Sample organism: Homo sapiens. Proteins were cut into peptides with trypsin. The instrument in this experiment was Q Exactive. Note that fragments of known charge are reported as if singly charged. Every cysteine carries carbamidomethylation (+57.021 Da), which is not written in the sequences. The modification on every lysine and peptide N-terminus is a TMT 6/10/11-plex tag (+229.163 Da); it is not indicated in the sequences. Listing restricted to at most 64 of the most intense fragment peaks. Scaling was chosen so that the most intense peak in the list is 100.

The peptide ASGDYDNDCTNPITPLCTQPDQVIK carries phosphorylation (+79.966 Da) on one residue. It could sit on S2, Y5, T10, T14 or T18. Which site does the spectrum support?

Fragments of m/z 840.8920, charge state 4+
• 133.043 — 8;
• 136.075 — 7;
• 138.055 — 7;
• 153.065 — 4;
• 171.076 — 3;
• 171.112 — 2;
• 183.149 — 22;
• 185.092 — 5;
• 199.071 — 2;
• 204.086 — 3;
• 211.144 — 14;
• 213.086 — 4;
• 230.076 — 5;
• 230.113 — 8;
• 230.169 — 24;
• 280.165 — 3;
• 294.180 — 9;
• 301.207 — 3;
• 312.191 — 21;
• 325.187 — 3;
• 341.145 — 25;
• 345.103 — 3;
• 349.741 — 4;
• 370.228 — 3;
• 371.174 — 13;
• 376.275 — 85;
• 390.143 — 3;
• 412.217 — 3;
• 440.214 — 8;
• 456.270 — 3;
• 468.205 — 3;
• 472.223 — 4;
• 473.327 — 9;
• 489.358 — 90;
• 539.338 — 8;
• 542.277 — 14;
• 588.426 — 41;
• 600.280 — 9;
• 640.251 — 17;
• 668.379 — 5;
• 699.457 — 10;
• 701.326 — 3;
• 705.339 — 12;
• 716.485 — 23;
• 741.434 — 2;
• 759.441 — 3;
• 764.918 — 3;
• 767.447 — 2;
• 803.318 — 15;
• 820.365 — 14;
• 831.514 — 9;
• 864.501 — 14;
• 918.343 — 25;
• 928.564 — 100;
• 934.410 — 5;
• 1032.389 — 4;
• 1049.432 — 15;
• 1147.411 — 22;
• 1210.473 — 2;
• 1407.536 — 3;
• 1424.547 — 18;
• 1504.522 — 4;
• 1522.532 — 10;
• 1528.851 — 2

S2 carries the modification: AS[Phospho]GDYDNDCTNPITPLCTQPDQVIK. Evidence: b2+ at 468.205 and b4+ at 640.251. Fits S2. Does not fit Y5. The assignment to S2 agrees with b4+ at 640.251, b6+ at 918.343 and b8+ at 1147.411, while the assignment to T10 does not. b4+ at 640.251, b6+ at 918.343 and b8+ at 1147.411 can be matched with the modification on S2, but not with it on T14.

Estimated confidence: 99%
Annotated peaks: {"928.564": "y6+", "489.358": "y2+", "376.275": "y1+", "588.426": "y3+", "918.343": "b6+", "341.145": "QPD internal", "230.169": "cleaved tag", "716.485": "y4+", "183.149": "PI-CO internal", "1147.411": "b8+", "312.191": "PIT internal", "1424.547": "b11-H3PO4+", "640.251": "b4+", "803.318": "b5+", "1049.432": "b8-H3PO4+", "542.277": "b4-H3PO4+", "211.144": "PI internal", "820.365": "b6-H3PO4+", "371.174": "PLC internal", "705.339": "b5-H3PO4+", "1522.532": "b11+", "699.457": "y4-NH3+", "294.180": "PIT-H2O internal", "831.514": "y5+", "600.280": "PLCTQ internal", "230.113": "TQ internal", "440.214": "a2+", "133.043": "Imm-C(cam)", "136.075": "Imm-Y", "185.092": "PD-CO internal", "230.076": "DN internal", "934.410": "b7-H3PO4+", "213.086": "PD internal", "472.223": "TPLC internal", "1032.389": "b7+", "1504.522": "b11-H2O+", "301.207": "b1+", "345.103": "DND internal", "468.205": "b2+", "390.143": "CTQ internal", "325.187": "NPI internal", "370.228": "b2-H3PO4+", "456.270": "y6-NH3++"}